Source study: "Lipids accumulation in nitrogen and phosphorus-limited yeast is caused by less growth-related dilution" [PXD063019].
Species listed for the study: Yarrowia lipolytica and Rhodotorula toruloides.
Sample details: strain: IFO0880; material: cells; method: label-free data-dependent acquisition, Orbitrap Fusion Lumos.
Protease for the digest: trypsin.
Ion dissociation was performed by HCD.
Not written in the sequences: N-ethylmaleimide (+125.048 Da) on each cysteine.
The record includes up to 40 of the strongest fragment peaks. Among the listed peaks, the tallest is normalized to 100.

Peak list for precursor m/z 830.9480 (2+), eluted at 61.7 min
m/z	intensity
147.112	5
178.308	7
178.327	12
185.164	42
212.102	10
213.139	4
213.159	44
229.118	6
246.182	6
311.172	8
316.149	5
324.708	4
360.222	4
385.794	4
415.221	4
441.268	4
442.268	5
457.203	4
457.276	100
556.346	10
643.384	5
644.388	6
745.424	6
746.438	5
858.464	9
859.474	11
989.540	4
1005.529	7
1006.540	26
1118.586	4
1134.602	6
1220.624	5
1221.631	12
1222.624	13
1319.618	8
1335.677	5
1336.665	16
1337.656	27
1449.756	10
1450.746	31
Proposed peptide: IVIDSQFNTSVPNVK (prob. 99%)
Modified residues: none
Formula: C74H121N19O24
Calculated mass: 1659.8832 Da
Share of listed intensity explained: 54%
Cleavages seen: 10 of 14
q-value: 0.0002
Measured neutral mass: 1659.881 Da
Stretches of unproven order: I1-V2, I3-D4, S5-Q6, N8-T9
Peak labels:
147.112: y1+
185.164: a2+
212.102: PN internal
213.159: b2+
229.118: ID internal
246.182: y2+
311.172: VPN internal
316.149: IDS internal
360.222: y3+
441.268: b4+
457.276: y4+
556.346: y5+
643.384: y6+
858.464: y8+
1005.529: y9+
1220.624: y11+